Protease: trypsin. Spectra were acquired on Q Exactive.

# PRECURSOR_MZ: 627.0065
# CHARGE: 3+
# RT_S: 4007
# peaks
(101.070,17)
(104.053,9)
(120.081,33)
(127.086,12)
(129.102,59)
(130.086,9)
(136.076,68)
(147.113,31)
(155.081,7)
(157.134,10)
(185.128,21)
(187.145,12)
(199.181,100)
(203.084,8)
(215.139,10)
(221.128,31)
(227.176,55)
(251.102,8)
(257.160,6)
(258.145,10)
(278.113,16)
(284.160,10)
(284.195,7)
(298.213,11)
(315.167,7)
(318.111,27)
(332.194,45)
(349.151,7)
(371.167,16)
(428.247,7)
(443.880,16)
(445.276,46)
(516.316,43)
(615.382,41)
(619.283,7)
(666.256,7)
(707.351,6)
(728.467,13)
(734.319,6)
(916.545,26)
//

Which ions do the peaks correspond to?
y1 147.113; y3 332.194; y4 445.276; y5 516.316; y6 615.382; y7 728.467; y9 916.545; b2 227.176; b3 298.213; b6 707.351; y1-H2O 129.102; y1-NH3 130.086; y2-H2O 257.160; y2-NH3 258.145; y3-NH3 315.167; y4-NH3 428.247; a2 199.181; int. IA-CO 157.134; int. IA 185.128; int. TL-CO 187.145; int. AM 203.084; int. TL 215.139; int. YN 278.113; int. LVA 284.195; int. AMD 318.111; int. YNA 349.151; Imm-Q 101.070; Imm-M 104.053; Imm-Y 136.076

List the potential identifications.
IIAMDYNAASTLVALGQK
ID confidence: 99%
Runners-up: none in contention

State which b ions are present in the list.
b2, b3 and b6.

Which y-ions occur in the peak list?
y1, y3, y4, y5, y6, y7 and y9.

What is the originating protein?
Putative ABC transporter substrate-binding protein (TPHV1_330010, A0A0B7GXV5, Treponema phagedenis), residues 81 to 98; number of other genes with the same peptide: 1.